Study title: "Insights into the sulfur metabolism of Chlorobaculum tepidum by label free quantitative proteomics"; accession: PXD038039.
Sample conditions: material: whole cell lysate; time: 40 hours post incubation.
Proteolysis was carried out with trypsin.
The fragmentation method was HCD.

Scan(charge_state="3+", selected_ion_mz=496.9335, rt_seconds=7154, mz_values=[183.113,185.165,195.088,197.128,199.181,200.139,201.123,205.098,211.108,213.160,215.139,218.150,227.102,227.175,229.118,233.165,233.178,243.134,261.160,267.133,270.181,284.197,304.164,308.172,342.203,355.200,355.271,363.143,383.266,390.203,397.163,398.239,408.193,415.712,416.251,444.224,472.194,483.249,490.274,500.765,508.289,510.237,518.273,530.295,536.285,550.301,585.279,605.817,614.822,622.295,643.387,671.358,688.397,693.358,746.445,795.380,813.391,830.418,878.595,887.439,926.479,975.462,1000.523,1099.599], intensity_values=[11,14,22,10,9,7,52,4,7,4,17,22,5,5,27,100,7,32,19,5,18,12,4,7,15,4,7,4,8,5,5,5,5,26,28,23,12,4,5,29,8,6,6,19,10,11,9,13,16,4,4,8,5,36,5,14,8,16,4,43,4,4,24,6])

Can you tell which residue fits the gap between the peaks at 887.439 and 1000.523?
The observed gap, 113.084, agrees with the residue mass of leucine or isoleucine (L/I), 113.084.

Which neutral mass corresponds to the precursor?
Subtract 1.00728 from the m/z and multiply the result by 3: 1487.779 Da.

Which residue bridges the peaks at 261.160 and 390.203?
That is a gap of 129.043, so it matches glutamate (E) (residue mass 129.043).

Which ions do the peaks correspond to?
{"y(2) +AK": 218.150, "y(4) +PT": 416.251, "y(5) +N": 530.295, "y(6) +Y": 693.358, "y(7) +H": 830.418, "y(7)++": 415.712, "y(8) +G": 887.439, "y(8)++": 444.224, "y(9) +L": 1000.523, "y(9)++": 500.765, "y(10) +V": 1099.599, "y(10)++": 550.301, "y(11)++ +E": 614.822, "y(12)++ +L": 671.358, "b(2) +FL": 261.160, "b(3) +E": 390.203, "y(2)-H2O": 200.139, "y(2)-NH3": 201.123, "y(4)-H2O": 398.239, "y(7)-NH3": 813.391, "y(11)-H2O++": 605.817, "a(2)": 233.165, "internal-VL-CO": 185.165, "internal-GH": 195.088, "internal-EV-H2O": 211.108, "internal-VL": 213.160, "internal-LE-CO": 215.139, "internal-EV": 229.118, "internal-LE": 243.134, "internal-VLG": 270.181, "internal-LGH": 308.172, "internal-LEV": 342.203, "internal-GHYN": 472.194}

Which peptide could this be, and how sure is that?
FLEVLGHYNPTAK [high]

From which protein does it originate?
Small ribosomal subunit protein bS16 (rpsP, Q8KD88), residues 32 to 44.

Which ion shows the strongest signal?
The peak at m/z 233.165 is assigned to a(2), which represents the first 2 residues (FL), charge 1+, minus CO.

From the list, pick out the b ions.
b2 and b3.

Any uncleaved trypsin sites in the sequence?
No.